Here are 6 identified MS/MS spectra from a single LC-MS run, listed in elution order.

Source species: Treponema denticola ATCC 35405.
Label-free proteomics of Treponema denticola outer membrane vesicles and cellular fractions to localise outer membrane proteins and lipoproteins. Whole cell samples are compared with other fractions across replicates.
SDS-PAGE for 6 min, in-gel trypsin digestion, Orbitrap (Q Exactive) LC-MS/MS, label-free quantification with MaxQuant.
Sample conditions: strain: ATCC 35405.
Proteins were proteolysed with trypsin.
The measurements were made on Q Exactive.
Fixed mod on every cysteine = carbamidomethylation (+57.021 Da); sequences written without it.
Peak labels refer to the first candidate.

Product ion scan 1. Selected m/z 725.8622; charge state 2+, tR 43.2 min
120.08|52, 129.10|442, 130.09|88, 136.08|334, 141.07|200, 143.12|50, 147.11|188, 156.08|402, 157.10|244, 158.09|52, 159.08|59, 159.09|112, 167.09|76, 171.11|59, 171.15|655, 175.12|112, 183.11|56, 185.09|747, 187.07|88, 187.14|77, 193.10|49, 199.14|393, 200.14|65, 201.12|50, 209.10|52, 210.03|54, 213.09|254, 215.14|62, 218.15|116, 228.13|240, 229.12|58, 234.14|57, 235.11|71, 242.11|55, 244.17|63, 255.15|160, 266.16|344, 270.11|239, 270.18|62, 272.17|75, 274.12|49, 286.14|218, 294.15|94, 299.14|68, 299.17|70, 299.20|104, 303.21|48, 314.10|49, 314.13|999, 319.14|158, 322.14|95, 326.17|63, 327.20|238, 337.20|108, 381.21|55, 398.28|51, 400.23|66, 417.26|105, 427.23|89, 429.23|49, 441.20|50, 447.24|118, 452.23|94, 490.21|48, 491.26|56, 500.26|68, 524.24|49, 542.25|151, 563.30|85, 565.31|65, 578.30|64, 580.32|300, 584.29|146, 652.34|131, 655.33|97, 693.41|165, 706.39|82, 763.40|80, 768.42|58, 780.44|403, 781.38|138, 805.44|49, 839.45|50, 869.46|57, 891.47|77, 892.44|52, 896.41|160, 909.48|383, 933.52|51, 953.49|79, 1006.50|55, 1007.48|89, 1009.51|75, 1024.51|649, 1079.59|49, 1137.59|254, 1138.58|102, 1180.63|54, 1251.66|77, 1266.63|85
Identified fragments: 147.11 = y1, 303.21 = y2, 417.26 = y3, 580.32 = y4, 693.41 = y5, 780.44 = y6, 909.48 = y7, 1024.51 = y8, 1137.59 = y9, 1266.63 = y10, 185.09 = b2, 314.13 = b3, 542.25 = b5, 129.10 = y1-H2O, 130.09 = y1-NH3, 400.23 = y3-NH3, 563.30 = y4-NH3, 891.47 = y7-H2O, 1006.50 = y8-H2O, 1007.48 = y8-NH3, 524.24 = b5-H2O, 157.10 = a2, 286.14 = a3, 159.08 = internal-GE-CO, 183.11 = internal-SI-H2O, 187.07 = internal-GE, 201.12 = internal-SI, 229.12 = internal-LD, 136.08 = immonium Y
Likeliest peptide: (+26)-TGELDESIYNRK
Posterior probability: 0.85

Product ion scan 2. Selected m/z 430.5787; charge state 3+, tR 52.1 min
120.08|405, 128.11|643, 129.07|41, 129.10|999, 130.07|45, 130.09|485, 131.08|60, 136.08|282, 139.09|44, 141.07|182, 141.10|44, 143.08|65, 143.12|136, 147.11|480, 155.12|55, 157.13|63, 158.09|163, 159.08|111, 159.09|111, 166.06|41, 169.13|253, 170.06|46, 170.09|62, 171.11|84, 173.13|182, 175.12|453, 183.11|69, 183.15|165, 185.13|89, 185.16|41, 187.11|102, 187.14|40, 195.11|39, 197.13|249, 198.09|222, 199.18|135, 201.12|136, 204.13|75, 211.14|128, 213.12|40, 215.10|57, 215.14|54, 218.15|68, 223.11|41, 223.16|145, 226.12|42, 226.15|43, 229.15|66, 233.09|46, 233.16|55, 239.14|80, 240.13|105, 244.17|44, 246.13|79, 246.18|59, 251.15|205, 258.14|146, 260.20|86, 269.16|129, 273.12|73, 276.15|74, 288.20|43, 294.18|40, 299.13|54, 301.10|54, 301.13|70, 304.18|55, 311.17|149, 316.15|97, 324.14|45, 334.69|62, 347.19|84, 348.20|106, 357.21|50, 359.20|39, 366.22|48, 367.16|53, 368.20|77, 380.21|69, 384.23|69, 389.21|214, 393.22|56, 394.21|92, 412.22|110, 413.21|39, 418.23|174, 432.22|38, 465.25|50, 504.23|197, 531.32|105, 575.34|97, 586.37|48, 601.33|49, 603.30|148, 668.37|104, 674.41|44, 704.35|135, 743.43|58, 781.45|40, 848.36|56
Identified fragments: 147.11 = y1, 276.15 = y2, 347.19 = y3, 418.23 = y4, 531.32 = y5, 668.37 = y6, 334.69 = y6++, 781.45 = y7, 197.13 = b2, 311.17 = b3, 412.22 = b4, 380.21 = b7++, 129.10 = y1-H2O, 130.09 = y1-NH3, 258.14 = y2-H2O, 394.21 = b4-H2O, 169.13 = a2, 384.23 = a4, 348.20 = internal-PLH, 393.22 = internal-HIAA
Likeliest peptide: (+26)-LGNTPLHIAAEK
Posterior probability: 0.85

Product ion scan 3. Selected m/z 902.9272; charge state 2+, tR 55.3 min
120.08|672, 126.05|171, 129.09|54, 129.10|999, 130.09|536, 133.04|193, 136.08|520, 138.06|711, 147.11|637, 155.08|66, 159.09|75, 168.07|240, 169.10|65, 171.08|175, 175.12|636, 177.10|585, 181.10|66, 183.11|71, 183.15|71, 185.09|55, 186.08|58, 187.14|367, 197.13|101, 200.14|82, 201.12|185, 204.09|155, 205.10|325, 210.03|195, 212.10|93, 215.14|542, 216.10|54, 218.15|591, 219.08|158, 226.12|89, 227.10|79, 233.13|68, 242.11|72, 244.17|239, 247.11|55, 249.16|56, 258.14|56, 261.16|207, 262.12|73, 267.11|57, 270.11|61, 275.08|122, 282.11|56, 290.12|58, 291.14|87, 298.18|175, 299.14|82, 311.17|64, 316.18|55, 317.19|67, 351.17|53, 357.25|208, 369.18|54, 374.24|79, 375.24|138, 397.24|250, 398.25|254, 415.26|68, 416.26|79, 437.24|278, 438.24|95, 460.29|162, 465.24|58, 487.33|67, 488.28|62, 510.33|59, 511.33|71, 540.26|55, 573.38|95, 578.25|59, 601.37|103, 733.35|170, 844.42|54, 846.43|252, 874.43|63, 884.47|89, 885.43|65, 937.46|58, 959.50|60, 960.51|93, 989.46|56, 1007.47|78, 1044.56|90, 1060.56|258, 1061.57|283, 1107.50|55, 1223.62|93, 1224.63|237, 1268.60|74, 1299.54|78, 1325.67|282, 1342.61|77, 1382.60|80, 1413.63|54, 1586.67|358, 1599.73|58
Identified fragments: 147.11 = y1, 218.15 = y2, 733.35 = y6, 846.43 = y7, 959.50 = y8, 1060.56 = y9, 1223.62 = y10, 205.10 = b2, 262.12 = b3, 129.10 = y1-H2O, 130.09 = y1-NH3, 200.14 = y2-H2O, 201.12 = y2-NH3, 177.10 = a2, 275.08 = internal-GGC, 120.08 = immonium F, 133.04 = immonium C(cam), 136.08 = immonium Y, 960.51 = y8 iso1, 1061.57 = y9 iso1, 1224.63 = y10 iso1
Likeliest peptide: GFGGCTYTILRDEDAK picked at isotope +2
Posterior probability: 0.99

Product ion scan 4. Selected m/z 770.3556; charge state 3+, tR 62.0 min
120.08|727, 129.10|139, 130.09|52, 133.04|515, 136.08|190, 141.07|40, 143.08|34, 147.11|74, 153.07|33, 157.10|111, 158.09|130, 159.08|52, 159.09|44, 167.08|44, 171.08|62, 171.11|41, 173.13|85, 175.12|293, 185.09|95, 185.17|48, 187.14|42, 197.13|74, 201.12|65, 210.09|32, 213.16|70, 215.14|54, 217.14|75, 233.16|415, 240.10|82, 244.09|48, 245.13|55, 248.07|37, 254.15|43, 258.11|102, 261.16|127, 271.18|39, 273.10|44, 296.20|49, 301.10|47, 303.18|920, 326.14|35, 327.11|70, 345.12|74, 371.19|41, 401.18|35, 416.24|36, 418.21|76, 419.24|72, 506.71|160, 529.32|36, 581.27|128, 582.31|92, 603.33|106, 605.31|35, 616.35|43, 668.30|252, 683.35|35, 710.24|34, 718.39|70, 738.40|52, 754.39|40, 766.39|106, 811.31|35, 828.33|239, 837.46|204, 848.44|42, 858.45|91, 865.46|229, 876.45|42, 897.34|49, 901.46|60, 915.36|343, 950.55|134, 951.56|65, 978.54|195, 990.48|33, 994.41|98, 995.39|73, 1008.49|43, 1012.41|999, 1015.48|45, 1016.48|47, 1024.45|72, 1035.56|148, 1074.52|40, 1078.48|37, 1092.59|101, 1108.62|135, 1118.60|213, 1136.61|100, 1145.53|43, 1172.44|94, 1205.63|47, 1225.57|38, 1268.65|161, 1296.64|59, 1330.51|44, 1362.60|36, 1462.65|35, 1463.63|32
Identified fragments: 175.12 = y1, 303.18 = y3, 418.21 = y4, 581.27 = y5, 668.30 = y6, 828.33 = y7, 915.36 = y8, 1012.41 = y9, 506.71 = y9++, 1172.44 = y10, 1330.51 = y12, 1024.45 = y18++, 261.16 = b2, 603.33 = b5, 766.39 = b6, 865.46 = b7, 978.54 = b8, 1035.56 = b9, 1136.61 = b10, 1296.64 = b11, 158.09 = y1-NH3, 401.18 = y4-NH3, 326.14 = y6-NH3++, 811.31 = y7-NH3, 994.41 = y9-H2O, 995.39 = y9-NH3, 1118.60 = b10-H2O, 233.16 = a2, 738.40 = a6, 837.46 = a7, 950.55 = a8, 1108.62 = a10, 1268.65 = a11, 141.07 = internal-GT-H2O, 157.10 = internal-PS-CO, 159.08 = internal-GT, 167.08 = internal-PS-H2O, 171.11 = internal-LG, 185.09 = internal-PS, 185.17 = internal-VL-CO, 213.16 = internal-VL, 244.09 = internal-DGA, 248.07 = internal-SC, 327.11 = internal-CPS-H2O, 345.12 = internal-CPS, 419.24 = internal-RYV, 710.24 = internal-PSCSYD, 120.08 = immonium F, 133.04 = immonium C(cam), 136.08 = immonium Y
Likeliest peptide: FLADRYVLGTCPSCSYDGAR picked at isotope +1
Posterior probability: 0.99

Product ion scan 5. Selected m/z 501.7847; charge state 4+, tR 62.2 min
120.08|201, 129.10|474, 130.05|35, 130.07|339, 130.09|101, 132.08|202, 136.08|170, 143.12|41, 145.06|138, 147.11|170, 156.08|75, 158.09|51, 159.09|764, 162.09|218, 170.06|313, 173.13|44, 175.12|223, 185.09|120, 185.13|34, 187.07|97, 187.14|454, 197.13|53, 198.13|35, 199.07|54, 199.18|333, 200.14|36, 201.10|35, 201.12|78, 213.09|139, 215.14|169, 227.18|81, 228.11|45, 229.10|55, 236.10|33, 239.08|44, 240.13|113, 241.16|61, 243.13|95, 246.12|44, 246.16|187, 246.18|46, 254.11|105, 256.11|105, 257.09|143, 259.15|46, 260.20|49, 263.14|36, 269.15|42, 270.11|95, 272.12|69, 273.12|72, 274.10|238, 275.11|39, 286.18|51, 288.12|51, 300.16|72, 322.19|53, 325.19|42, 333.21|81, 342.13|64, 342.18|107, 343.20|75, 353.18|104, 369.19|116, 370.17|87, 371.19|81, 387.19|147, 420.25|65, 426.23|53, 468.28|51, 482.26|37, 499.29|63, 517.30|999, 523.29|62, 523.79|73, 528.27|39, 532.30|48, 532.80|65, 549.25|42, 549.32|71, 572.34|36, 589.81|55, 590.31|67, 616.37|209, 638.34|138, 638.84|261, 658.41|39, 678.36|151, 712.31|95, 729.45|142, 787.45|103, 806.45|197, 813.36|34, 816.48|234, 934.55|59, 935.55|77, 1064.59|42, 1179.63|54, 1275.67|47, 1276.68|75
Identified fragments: 175.12 = y1, 322.19 = y2, 549.32 = y4, 678.36 = y5, 806.45 = y6, 934.55 = y7, 532.30 = y8++, 589.81 = y9++, 1275.67 = y10, 638.34 = y10++, 227.18 = b2, 158.09 = y1-NH3, 523.29 = y8-H2O++, 482.26 = b5-H2O, 199.18 = a2, 120.08 = immonium F, 523.79 = y8-H2O++ iso1, 532.80 = y8++ iso1, 590.31 = y9++ iso1, 638.84 = y10++ iso1, 935.55 = y7 iso1, 1276.68 = y10 iso1
Likeliest peptide: LISGELIPDEKKENIFR picked at isotope +3
Posterior probability: 0.99

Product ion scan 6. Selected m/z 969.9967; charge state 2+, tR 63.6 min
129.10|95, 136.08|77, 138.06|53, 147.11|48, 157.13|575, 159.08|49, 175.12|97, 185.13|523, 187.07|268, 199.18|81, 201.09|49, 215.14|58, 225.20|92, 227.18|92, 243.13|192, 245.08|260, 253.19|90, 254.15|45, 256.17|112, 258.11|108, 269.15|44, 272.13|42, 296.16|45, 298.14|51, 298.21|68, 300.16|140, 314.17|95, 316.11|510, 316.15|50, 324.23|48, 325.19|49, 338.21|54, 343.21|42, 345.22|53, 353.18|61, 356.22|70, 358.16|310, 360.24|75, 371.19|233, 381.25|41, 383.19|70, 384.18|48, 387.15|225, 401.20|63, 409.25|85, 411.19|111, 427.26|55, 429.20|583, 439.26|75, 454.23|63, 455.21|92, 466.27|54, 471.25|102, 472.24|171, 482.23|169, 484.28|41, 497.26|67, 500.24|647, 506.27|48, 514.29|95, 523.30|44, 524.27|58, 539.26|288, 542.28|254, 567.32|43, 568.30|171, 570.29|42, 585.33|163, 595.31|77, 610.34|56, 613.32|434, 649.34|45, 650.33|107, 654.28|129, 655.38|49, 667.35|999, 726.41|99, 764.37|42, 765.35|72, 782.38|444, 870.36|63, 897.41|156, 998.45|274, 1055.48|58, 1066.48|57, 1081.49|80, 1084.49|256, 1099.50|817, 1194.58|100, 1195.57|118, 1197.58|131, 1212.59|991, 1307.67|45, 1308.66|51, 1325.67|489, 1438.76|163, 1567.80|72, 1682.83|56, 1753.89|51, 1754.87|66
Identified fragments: 147.11 = y1, 360.24 = y3, 523.30 = y4, 667.35 = y6, 782.38 = y7, 897.41 = y8, 998.45 = y9, 1099.50 = y10, 1212.59 = y11, 1325.67 = y12, 1438.76 = y13, 1567.80 = y14, 1682.83 = y15, 185.13 = b2, 256.17 = b3, 371.19 = b4, 500.24 = b5, 613.32 = b6, 726.41 = b7, 129.10 = y1-H2O, 343.21 = y3-NH3, 506.27 = y4-NH3, 649.34 = y6-H2O, 650.33 = y6-NH3, 764.37 = y7-H2O, 765.35 = y7-NH3, 1081.49 = y10-H2O, 1194.58 = y11-H2O, 1195.57 = y11-NH3, 1307.67 = y12-H2O, 353.18 = b4-H2O, 482.23 = b5-H2O, 595.31 = b6-H2O, 157.13 = a2, 472.24 = a5, 585.33 = a6, 159.08 = internal-AD-CO, 187.07 = internal-AD, 199.18 = internal-LI-CO, 215.14 = internal-IT, 227.18 = internal-LI, 243.13 = internal-EL, 245.08 = internal-DE, 300.16 = internal-IAD, 316.11 = internal-ADE, 338.21 = internal-ELI-H2O, 356.22 = internal-ELI, 358.16 = internal-DEL, 429.20 = internal-IADE, 471.25 = internal-DELI, 136.08 = immonium Y, 1308.66 = y12-H2O iso1
Likeliest peptide: AIADELIITTDDGSYGRK picked at isotope +1
Posterior probability: 0.99